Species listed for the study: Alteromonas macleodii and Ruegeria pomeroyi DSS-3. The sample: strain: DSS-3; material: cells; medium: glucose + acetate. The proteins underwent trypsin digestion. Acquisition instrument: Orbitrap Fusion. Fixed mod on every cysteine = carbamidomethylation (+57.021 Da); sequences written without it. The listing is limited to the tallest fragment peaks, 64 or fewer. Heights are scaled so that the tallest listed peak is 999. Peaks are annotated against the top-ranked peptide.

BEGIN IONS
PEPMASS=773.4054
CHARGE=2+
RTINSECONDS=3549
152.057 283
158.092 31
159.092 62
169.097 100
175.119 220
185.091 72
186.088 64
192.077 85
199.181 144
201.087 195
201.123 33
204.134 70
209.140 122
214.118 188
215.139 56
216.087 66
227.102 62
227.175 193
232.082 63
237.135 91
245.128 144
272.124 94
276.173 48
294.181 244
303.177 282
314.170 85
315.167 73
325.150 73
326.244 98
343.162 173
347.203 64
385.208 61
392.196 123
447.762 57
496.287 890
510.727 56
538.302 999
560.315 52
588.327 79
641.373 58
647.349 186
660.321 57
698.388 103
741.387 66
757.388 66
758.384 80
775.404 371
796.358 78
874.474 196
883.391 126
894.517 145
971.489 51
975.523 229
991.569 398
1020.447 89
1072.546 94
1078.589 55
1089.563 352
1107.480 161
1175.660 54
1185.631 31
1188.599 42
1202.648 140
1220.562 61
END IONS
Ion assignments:
m/z 175.12: y1 +R
m/z 303.18: y2 +Q
m/z 796.36: y7
m/z 883.39: y8 +S
m/z 1020.45: y9 +H
m/z 510.73: y9++
m/z 1107.48: y10 +S
m/z 1220.56: y11 +L
m/z 660.32: y12++ +V
m/z 227.18: b2 +II
m/z 326.24: b3 +V
m/z 158.09: y1-NH3
m/z 199.18: a2
Ranked matches: {"IIVLSHSGYGTDQR": "near certain"}
Modified residues: none
Molecular formula: C67H108N20O22
Matched intensity: 17%
Bonds covered: 8 of 13
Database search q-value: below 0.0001
Taxon: Ruegeria pomeroyi
Likely interfering peptide: AAAELNTVQSNVTAR [z=2] - b3 214.12, b4 343.16, y3 347.20, y5 560.32, y6 647.35, y7 775.40, y8 874.47, y9 975.52, y10 1089.56, y11 1202.65